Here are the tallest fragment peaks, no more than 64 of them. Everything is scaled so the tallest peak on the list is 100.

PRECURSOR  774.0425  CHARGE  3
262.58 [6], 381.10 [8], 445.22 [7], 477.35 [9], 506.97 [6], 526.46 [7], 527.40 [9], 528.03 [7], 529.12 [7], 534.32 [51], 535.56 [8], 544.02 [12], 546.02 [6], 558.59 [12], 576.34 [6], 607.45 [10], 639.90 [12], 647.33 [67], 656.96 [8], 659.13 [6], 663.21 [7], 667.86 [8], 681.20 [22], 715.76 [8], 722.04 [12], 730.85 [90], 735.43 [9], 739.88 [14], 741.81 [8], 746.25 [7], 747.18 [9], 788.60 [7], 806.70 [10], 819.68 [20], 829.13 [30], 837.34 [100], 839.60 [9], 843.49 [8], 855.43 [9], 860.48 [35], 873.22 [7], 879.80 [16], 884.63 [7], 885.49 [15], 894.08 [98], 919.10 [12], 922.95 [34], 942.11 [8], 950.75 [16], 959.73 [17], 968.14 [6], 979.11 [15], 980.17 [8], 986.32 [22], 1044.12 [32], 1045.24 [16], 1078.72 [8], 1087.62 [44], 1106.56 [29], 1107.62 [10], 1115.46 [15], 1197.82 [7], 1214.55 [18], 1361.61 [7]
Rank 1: ALGM[+15.9949]HETVMEVM[+15.9949]VNVLGGGESK [70%] / ALGMHETVM[+15.9949]EVM[+15.9949]VNVLGGGESK [30%]
The doubt is over which residue is modified.
Neutral mass: 2319.106 Da
Peak assignments, assuming the first: 477.35: y(5) | 534.32: y(6) | 647.33: y(7) | 860.48: y(9) | 1106.56: y(11) | 667.86: y(13)^2 | 855.43: b(8) | 986.32: b(9) | 1115.46: b(10) | 558.59: b(10)^2 | 1214.55: b(11) | 1361.61: b(12) | 681.20: b(12)^2 | 730.85: b(13)^2 | 837.34: b(15)^2 | 894.08: b(16)^2 | 1044.12: b(20)^2 | 1087.62: b(21)^2 | 843.49: y(9)-17 | 722.04: b(13)-18^2 | 942.11: b(18)-18^2 | 1078.72: b(21)-18^2 | 1107.62: y(11) isotope

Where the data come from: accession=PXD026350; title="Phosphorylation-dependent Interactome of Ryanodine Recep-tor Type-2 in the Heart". Sample origin: Mus musculus. Sample conditions: material: heart ventricle lysate. The peptides result from digestion with trypsin. Instrument used: LTQ Orbitrap Discovery. Fragmentation used: CID. Fragment m/z values are accurate only to about 0.5.